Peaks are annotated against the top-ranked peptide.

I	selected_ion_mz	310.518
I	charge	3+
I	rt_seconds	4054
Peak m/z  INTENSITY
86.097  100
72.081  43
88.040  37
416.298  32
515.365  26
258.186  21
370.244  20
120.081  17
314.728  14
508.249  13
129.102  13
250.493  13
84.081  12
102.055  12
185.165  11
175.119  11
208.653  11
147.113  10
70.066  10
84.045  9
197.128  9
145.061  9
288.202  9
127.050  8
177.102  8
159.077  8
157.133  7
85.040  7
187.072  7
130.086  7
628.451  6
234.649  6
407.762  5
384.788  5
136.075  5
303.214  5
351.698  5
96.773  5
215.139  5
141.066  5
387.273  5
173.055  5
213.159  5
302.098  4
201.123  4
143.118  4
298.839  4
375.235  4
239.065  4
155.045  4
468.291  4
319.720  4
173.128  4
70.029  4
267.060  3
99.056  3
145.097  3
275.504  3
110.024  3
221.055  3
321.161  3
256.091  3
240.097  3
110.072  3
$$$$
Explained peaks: 147.113 [y(1) +K], 303.214 [y(2) +R], 416.298 [y(3) +I], 208.653 [y(3)^2+], 515.365 [y(4) +V], 258.186 [y(4)^2+], 407.762 [y(7)^2+ +GIE], 173.055 [b(2) +DG], 129.102 [y(1)-H2O], 130.086 [y(1)-NH3], 370.244 [y(6)-H2O^2+], 155.045 [b(2)-H2O], 88.040 [a(1)], 145.061 [a(2)], 185.165 [int. VI-CO], 213.159 [int. VI], 72.081 [immonium V], 84.045 [immonium E-H2O], 84.081 [immonium K-NH3], 86.097 [immonium L/I], 102.055 [immonium E]
Matches:
#1 DGIEVIRK (weak, 50%)
#2 DGEIVIRK (weak, 45%)
These differ by one swap of neighbours.

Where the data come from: Sample conditions: organism: Synechococcus; treatment: cyanophage infection. Digestion was done with trypsin. Tandem mass spectra were obtained on Q Exactive by means of HCD fragmentation.